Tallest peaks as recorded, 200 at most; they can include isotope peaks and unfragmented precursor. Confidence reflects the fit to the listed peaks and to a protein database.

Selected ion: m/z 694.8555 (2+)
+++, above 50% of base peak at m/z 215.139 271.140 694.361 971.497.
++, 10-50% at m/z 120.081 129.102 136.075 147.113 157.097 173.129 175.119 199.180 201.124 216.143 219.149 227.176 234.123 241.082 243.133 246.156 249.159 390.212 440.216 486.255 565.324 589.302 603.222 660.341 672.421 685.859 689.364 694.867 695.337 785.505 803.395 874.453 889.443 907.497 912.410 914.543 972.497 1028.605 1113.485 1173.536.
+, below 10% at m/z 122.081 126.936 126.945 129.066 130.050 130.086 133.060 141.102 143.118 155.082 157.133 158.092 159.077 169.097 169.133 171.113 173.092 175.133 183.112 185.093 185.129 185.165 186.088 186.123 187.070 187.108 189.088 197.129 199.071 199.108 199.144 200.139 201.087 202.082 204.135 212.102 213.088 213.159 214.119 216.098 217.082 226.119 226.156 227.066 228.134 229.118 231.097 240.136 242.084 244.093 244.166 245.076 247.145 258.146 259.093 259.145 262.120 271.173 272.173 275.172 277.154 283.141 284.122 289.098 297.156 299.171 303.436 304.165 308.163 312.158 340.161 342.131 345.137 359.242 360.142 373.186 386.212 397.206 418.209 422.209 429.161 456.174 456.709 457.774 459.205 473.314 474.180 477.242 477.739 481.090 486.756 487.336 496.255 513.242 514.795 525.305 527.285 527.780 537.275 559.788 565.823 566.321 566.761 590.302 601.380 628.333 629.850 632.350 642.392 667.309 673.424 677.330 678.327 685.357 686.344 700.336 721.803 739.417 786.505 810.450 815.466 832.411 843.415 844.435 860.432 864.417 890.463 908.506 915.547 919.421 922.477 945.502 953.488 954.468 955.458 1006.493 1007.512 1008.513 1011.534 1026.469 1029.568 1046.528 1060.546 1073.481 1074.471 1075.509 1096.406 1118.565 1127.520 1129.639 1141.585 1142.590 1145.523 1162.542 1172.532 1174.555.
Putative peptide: (+42.01)-SETDELANKLAR
Reliability: 90%
Modified residues: acetylation on the N-terminus
Theoretical neutral mass: 1387.6943 Da
Mass error: +1.5 ppm
Matched intensity: 13%
Backbone bonds with an ion: 11 of 11
Protein match: EF-hand domain-containing protein D2 (EFHD2, A0A2B4S5K1)
Position in protein: 2-13
Taxon: Stylophora pistillata
Observed mass: 1387.696 Da
Residues the ladder does not order: none
Fragment matches: 130.050 is b1 | 158.092 is y1-NH3 | 175.119 is y1 | 231.097 is a2 | 241.082 is b2-H2O | 242.084 is b2-H2O iso1 | 246.156 is y2 | 259.093 is b2 | 342.131 is b3-H2O | 359.242 is y3 | 360.142 is b3 | 457.774 is y8^2 | 487.336 is y4 | 601.380 is y5 | 672.421 is y6 | 673.424 is y6 iso1 | 685.859 is p-H2O^2 | 686.344 is p-NH3^2 | 785.505 is y7 | 786.505 is y7 iso1 | 914.543 is y8 | 915.547 is y8 iso1 | 1029.568 is y9

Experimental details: The sample is from Stylophora pistillata. Peptides were produced with trypsin as the protease. Fragmentation by HCD.